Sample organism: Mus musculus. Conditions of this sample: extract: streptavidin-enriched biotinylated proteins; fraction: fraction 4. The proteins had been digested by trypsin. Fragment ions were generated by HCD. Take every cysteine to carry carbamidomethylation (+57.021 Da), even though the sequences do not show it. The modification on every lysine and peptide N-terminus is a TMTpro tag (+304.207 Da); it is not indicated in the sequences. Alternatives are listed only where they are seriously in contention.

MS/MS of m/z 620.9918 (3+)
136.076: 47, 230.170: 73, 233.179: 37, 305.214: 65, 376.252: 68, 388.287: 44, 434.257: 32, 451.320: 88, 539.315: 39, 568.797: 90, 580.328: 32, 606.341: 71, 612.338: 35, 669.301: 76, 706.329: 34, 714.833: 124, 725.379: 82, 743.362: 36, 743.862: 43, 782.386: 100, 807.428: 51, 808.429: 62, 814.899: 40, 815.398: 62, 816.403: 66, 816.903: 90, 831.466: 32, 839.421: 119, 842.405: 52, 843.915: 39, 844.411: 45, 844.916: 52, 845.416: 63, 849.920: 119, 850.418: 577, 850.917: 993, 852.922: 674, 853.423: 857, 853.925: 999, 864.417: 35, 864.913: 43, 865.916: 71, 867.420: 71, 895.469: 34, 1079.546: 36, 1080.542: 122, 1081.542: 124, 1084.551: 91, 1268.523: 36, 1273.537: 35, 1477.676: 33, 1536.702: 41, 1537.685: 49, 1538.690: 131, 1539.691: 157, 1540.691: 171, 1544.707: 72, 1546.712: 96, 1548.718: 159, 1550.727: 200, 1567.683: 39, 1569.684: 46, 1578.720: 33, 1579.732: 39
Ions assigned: -
Matches: no confident match